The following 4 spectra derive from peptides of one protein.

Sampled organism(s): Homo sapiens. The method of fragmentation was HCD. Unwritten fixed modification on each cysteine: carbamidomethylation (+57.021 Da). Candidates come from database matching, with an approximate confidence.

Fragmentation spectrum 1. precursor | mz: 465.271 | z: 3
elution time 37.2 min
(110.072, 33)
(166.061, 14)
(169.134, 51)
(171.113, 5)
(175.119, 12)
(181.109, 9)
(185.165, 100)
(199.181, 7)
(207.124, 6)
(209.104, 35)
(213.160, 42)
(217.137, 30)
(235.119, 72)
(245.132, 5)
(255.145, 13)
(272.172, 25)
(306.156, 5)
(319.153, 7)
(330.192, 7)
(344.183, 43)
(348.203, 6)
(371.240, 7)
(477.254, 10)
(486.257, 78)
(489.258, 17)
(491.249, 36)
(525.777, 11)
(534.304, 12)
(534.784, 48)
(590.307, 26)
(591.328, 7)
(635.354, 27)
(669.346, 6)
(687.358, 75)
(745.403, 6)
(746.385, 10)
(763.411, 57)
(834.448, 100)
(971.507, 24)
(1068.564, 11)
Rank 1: VLLPHAQTYVPR, high
Annotated peaks:
110.072  immonium H
175.119  y1
181.109  internal HA-CO
185.165  a2
207.124  internal PH-CO
209.104  internal HA
213.160  b2
235.119  internal PH
255.145  y2-NH3
272.172  y2
306.156  internal PHA
348.203  internal LPH
371.240  y3
477.254  y8-H2O^2
486.257  y8^2
525.777  y9-H2O^2
534.304  y4
534.784  y9^2
591.328  y10^2
635.354  y5
745.403  y6-H2O
746.385  y6-NH3
763.411  y6
834.448  y7
971.507  y8
1068.564  y9

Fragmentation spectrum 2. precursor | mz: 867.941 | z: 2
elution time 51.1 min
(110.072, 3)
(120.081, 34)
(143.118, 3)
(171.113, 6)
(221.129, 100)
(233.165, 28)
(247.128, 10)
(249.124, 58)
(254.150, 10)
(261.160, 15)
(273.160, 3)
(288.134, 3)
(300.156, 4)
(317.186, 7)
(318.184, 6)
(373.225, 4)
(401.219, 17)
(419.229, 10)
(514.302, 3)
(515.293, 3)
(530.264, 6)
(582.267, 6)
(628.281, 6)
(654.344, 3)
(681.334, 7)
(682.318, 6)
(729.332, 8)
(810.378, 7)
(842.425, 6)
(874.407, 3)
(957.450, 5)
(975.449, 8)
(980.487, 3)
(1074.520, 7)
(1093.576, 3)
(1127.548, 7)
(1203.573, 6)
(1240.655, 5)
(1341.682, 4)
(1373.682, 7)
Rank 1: TFIGLEVTSGHAQFLD, high
Annotated peaks:
110.072  immonium H
120.081  immonium F
143.118  internal IG-CO
171.113  internal IG
221.129  a2
233.165  internal FI-CO
247.128  y2
249.124  b2
261.160  internal FI
300.156  internal GLE
318.184  internal FIG
401.219  b4-H2O
419.229  b4
514.302  b5-H2O
874.407  y8
957.450  y9-H2O
975.449  y9
1074.520  y10
1203.573  y11
1341.682  b13
1373.682  y13

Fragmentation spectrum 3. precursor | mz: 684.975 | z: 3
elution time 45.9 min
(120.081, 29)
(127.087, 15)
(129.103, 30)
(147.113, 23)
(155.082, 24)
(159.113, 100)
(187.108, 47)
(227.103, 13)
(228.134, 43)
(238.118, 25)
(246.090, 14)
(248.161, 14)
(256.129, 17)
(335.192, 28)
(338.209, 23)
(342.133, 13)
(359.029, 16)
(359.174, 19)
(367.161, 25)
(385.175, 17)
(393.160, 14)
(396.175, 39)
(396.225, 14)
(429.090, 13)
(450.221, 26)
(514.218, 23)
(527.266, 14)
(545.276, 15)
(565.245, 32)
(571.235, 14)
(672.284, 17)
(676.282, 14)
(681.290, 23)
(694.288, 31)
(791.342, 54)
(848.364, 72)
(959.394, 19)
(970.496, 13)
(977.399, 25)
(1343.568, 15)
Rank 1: SVLNMFPGTEEGPEDDSTK, high
Annotated peaks:
120.081  immonium F
127.087  internal PG-CO
129.103  y1-H2O
147.113  y1
155.082  internal PG
159.113  a2
187.108  b2
227.103  internal PE
228.134  internal LN
238.118  internal PGT-H2O
246.090  internal NM
248.161  y2
256.129  internal PGT
335.192  y3
359.174  internal LNM
385.175  internal PGTE
393.160  internal NMF
396.175  y7^2
396.225  b4-H2O
450.221  y4
514.218  internal PGTEE
527.266  b5-H2O
545.276  b5
565.245  y5
571.235  internal PGTEEG
672.284  y13-H2O^2
676.282  y6-H2O
681.290  y13^2
694.288  y6
791.342  y7
848.364  y8
959.394  y9-H2O
977.399  y9
1343.568  y13-H2O

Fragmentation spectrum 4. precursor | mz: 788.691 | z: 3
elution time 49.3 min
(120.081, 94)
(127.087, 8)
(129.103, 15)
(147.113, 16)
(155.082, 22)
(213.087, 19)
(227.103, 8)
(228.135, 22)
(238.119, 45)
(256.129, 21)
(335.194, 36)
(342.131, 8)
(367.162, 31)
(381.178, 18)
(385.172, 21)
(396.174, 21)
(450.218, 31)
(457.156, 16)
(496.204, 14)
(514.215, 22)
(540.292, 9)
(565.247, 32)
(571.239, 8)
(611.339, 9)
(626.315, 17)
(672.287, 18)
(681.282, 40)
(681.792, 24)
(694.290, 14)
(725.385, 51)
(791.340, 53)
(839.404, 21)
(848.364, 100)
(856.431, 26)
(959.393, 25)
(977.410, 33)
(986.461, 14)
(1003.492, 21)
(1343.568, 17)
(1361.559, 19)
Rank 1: VPDSVLNMFPGTEEGPEDDSTK, high
Annotated peaks:
120.081  immonium F
127.087  internal PG-CO
129.103  y1-H2O
147.113  y1
155.082  internal PG
213.087  internal PD
227.103  internal PE
228.135  internal LN
238.119  internal PGT-H2O
256.129  internal PGT
335.194  y3
342.131  internal PED
381.178  b4-H2O
385.172  internal PGTE
396.174  y7^2
450.218  y4
457.156  internal PEDD
514.215  internal PGTEE
565.247  y5
571.239  internal PGTEEG
611.339  b6
626.315  internal PDSVLN
672.287  y13-H2O^2
681.282  y13^2
694.290  y6
725.385  b7
791.340  y7
839.404  b8-NH3
848.364  y8
856.431  b8
959.393  y9-H2O
977.410  y9
986.461  b9-NH3
1003.492  b9
1343.568  y13-H2O
1361.559  y13

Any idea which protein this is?
U6 snRNA phosphodiesterase 1 (USB1, Q9BQ65).

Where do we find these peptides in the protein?
VPDSVLNMFPGTEEGPEDDSTK (45-66), SVLNMFPGTEEGPEDDSTK (48-66), VLLPHAQTYVPR (101-112), TFIGLEVTSGHAQFLD (169-184).

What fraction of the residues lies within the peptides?
Residues covered: 50; residues in the protein: 265; coverage: 19%.